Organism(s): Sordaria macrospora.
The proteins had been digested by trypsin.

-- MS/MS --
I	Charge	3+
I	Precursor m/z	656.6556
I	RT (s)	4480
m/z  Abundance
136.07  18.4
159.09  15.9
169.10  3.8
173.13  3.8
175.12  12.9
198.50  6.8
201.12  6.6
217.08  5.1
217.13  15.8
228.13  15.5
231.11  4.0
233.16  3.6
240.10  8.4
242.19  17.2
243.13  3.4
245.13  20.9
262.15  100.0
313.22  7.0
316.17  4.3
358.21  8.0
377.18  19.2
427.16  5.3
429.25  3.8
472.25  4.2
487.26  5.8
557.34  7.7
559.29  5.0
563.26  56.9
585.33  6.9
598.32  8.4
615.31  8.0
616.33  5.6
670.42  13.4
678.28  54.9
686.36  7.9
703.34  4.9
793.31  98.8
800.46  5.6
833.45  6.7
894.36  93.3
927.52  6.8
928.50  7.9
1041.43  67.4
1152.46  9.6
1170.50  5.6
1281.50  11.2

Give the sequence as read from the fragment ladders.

Converting the precursor at m/z 656.6556 (3+) to neutral mass gives 1966.945 Da.

We read the y series from the C-terminus, starting from water plus a proton (19.018):
y1 175.12: +156.10 = R
y2 262.15: +87.03 = S
y3 377.18: +115.03 = D
y4 563.26: +186.08 = W
y5 678.28: +115.02 = D
y6 793.31: +115.03 = D
y7 894.36: +101.05 = T
y8 1041.43: +147.07 = F
Going from the last y ion to the whole peptide (MH+): 926.52 = a stretch that the mass alone does not identify

b ladder (N-terminus first), start = proton (1.007):
b2 242.19: +241.18 = a gap that fits K + L/I (order open)
b3 313.22: +71.03 = A
b5 557.34: +244.12 = a gap that fits F + P, or L/I + M (order open)
b6 670.42: +113.08 = L/I
b8 927.52: +257.10 = a gap that fits A + W, or C(+57.02) + P, or E + Q (order open)

The steps fix [gap 241.18]A[gap 244.12]L[gap 257.10]FTDDWDSR, where a mass stands for residues that they leave open. Mass does not tell L from I, so L stands for either.

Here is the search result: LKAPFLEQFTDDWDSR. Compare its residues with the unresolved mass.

- LK: calculated 241.179, observed 241.18
- PF: calculated 244.121, observed 244.12
- EQ: calculated 257.101, observed 257.10
Its calculated mass is 1966.942 Da, and the precursor gives 1966.945.

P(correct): 99%
What each peak is: y2 = 262.15, y6 = 793.31, y7 = 894.36, y8 = 1041.43, y4 = 563.26, y5 = 678.28, y2-NH3 = 245.13, y3 = 377.18, b2 = 242.19, Imm-W = 159.09, b6 = 670.42, y1 = 175.12, y10-NH3 = 1281.50, y9-NH3 = 1152.46, internal PFLEQ = 615.31, internal PFL = 358.21, b5 = 557.34, b3 = 313.22, b8 = 927.52, internal PFLE = 487.26, internal TD = 217.08, internal APF = 316.17, internal APFL = 429.25, internal AP = 169.10, internal LE = 243.13